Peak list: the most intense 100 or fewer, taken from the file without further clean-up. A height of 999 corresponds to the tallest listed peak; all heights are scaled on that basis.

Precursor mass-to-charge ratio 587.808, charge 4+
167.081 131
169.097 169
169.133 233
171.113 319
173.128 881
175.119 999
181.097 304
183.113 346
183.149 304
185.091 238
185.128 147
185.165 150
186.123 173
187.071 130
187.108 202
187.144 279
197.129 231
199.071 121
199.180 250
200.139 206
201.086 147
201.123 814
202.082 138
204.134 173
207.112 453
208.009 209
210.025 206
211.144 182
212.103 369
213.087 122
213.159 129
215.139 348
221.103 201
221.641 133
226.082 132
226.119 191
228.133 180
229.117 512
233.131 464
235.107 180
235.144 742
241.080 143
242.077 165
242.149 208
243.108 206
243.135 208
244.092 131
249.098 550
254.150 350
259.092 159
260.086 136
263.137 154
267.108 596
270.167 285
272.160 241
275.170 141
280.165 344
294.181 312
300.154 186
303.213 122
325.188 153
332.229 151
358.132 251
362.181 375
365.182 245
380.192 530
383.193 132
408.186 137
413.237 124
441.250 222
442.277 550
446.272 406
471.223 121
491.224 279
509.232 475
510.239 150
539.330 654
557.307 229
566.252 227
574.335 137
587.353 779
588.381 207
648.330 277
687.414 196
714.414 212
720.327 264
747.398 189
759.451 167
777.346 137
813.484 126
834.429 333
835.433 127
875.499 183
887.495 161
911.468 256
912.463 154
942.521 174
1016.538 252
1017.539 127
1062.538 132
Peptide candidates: {"EHLEPNLEGLTVEEAIQNKK[Carbamidomethyl]": "low", "EHLEPNLEGLTVEEAIQNK[Carbamidomethyl]K": "very low"}
Too few site-determining ions to place the modification firmly.
Neutral mass: 2347.203 Da
Fragment assignments for the first candidate: 204.134 -> y1, 332.229 -> y2, 446.272 -> y3, 574.335 -> y4, 687.414 -> y5, 887.495 -> y7, 1016.538 -> y8, 267.108 -> b2, 380.192 -> b3, 509.232 -> b4, 720.327 -> b6, 186.123 -> y1-H2O, 187.108 -> y1-NH3, 557.307 -> y4-NH3, 249.098 -> b2-H2O, 362.181 -> b3-H2O, 491.224 -> b4-H2O, 510.239 -> b4 13C, 1017.539 -> y8 13C

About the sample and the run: Peptides were generated by digestion with trypsin. The fragmentation method was HCD.